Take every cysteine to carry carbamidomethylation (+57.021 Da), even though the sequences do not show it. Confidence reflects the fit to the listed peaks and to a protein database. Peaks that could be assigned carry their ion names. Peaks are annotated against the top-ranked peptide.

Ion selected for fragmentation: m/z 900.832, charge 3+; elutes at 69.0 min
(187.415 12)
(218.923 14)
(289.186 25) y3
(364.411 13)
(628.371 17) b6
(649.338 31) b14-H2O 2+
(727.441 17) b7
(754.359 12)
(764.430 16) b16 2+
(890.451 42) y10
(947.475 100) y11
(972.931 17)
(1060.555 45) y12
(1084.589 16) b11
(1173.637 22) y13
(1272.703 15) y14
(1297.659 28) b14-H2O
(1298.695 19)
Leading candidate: KTLDAVVSAAQSGSIVIIGGGDTATVAAK (probable, 90%)
Calculated monoisotopic mass: 2699.4705 Da
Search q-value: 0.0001
Protein: Phosphoglycerate kinase (ASPBRDRAFT_121608, A0A1L9UQT3)

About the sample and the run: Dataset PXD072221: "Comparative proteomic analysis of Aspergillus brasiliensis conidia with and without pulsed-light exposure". Species of origin: Aspergillus brasiliensis CBS 101740. Recorded for this sample: strain: CBS 101740; material: conidia; treatment: pulsed light; dose: 1.24 J/cm2. Protease for the digest: trypsin. Note that the instrument was Q Exactive HF.